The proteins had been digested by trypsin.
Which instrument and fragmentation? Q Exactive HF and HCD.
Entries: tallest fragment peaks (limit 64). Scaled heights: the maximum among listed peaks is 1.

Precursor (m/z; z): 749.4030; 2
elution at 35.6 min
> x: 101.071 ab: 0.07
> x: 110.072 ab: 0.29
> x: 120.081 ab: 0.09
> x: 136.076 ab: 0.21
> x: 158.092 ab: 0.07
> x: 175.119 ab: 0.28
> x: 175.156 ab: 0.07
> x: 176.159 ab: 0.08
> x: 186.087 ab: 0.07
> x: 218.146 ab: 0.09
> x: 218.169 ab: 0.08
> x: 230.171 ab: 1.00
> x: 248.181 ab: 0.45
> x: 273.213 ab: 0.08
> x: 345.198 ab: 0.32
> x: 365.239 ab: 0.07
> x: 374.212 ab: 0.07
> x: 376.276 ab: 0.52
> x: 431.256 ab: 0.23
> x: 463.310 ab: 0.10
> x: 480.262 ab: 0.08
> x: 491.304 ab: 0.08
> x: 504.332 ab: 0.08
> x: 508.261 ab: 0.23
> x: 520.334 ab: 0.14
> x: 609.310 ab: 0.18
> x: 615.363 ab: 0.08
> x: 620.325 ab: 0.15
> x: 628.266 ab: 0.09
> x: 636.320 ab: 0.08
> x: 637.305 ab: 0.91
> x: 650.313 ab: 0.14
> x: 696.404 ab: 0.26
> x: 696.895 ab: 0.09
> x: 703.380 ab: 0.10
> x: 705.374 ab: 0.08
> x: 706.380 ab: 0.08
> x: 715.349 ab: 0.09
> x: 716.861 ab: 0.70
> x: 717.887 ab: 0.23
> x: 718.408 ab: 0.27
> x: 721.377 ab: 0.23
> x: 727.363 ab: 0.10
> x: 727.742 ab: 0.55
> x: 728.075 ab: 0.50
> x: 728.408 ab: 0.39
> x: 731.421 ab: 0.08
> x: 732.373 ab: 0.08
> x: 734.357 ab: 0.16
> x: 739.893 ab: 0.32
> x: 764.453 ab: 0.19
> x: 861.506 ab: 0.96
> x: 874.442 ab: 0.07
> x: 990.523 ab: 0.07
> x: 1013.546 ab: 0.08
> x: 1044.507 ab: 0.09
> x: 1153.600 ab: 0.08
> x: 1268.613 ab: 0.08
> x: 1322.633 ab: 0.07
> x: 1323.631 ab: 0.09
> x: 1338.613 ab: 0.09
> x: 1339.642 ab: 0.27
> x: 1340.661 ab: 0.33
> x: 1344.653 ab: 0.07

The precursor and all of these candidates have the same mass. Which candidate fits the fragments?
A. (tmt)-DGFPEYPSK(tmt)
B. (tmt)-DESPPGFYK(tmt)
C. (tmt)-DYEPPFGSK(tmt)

Option C: (tmt)-DYEPPFGSK(tmt). For the b and y ions, the match counts are 4 for A, 3 for B and 10 for C.

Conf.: near certain, 99%
Fragment assignments:
230.171  intact tag
861.506  y6
637.305  b3
376.276  y1
345.198  b1
508.261  b2
431.256  y6++
136.076  Imm-Y
764.453  y5
609.310  a3
734.357  b4
520.334  y3
463.310  y2
120.081  Imm-F
480.262  a2
374.212  y5-NH3++